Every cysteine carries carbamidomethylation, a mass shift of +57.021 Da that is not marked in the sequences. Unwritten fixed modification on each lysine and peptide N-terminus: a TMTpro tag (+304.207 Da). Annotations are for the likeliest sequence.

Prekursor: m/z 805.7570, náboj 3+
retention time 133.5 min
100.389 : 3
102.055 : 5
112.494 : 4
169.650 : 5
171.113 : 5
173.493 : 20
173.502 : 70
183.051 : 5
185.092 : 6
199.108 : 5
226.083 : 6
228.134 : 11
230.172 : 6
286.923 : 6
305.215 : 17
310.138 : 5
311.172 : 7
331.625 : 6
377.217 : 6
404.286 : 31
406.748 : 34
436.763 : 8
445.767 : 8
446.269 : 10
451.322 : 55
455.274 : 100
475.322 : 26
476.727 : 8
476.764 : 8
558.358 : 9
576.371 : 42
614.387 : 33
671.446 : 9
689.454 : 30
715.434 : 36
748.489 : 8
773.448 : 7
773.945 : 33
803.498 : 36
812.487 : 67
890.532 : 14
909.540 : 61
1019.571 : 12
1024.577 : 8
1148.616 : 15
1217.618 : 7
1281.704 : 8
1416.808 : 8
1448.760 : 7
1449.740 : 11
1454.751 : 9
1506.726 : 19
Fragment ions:
y1: 451.32
y2: 614.39
y3: 715.43
y4: 812.49
y4^2+: 406.75
y5: 909.54
y5^2+: 455.27
y6: 1024.58
b1: 404.29
b2: 475.32
b3: 576.37
b4: 689.45
b5: 803.50
b6: 890.53
b7: 1019.57
b8: 1148.62
b11: 1506.73
y5-H2O^2+: 446.27
b3-H2O: 558.36
b4-H2O: 671.45
int PT-CO: 171.11
int PT: 199.11
int LN: 228.13
imm(E): 102.06
cleaved tag: 305.22
Top hit: VATLNSEEENDPPTYK
Conf.: almost certain
Monoisotopic mass: 2414.2462 Da
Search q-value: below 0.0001
From protein: Vigilin (Hdlbp, Q8VDJ3)
Observed mass: 2414.249 Da
Residues whose order the peaks leave open: E9-N10

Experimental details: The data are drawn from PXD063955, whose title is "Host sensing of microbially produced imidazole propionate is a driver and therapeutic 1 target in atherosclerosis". The sample was taken from Mus musculus. Digestion was done with trypsin. How were the spectra acquired? On Orbitrap Fusion, using HCD.